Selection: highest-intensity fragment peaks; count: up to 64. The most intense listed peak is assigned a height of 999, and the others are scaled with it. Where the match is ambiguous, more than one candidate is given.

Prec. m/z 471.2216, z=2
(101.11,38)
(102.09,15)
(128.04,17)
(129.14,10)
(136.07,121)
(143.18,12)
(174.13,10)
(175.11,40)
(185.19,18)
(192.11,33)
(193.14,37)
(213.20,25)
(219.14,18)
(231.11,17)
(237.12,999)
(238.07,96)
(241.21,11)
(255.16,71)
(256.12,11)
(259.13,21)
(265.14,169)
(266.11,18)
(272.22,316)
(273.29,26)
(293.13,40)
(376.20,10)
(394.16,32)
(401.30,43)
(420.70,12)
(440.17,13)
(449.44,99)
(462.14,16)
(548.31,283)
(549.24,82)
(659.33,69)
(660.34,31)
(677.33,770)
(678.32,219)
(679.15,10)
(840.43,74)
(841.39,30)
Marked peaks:
* 175.11 = y(1) +R
* 272.22 = y(2) +P
* 401.30 = y(3) +E
* 548.31 = y(4) +F
* 677.33 = y(5) +E
* 840.43 = y(6) +Y
* 265.14 = b(2) +TY
* 394.16 = b(3) +E
* 255.16 = y(2)-NH3
* 659.33 = y(5)-H2O
* 376.20 = b(3)-H2O
* 237.12 = a(2)
* 136.07 = imm Y
* 549.24 = y(4) isotope
* 678.32 = y(5) isotope
* 841.39 = y(6) isotope
Plausible peptides:
- TYEFEPR (high, 99%)
Molecular formula: C43H60N10O14; Matched intensity: 84%; Backbone bonds with an ion: 6 of 6; Species: Ruminiclostridium cellulolyticum; Stretches of unproven order: none

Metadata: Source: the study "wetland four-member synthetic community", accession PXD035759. Sample conditions: organism: Ruminiclostridium cellulolyticum + Desulfovibrio vulgaris + Methanospirillum hungatei + Methanosaeta concilii; strain: H10 + Hildenborough + JF-1 + GP6; material: cells (quad-culture cell pellet); medium: modified VM medium with 10 g/L cellulose. Protein cleavage by trypsin. Acquisition details: instrument LTQ Orbitrap Elite, fragmentation HCD. The fragment scans are low resolution (about ±0.5 m/z).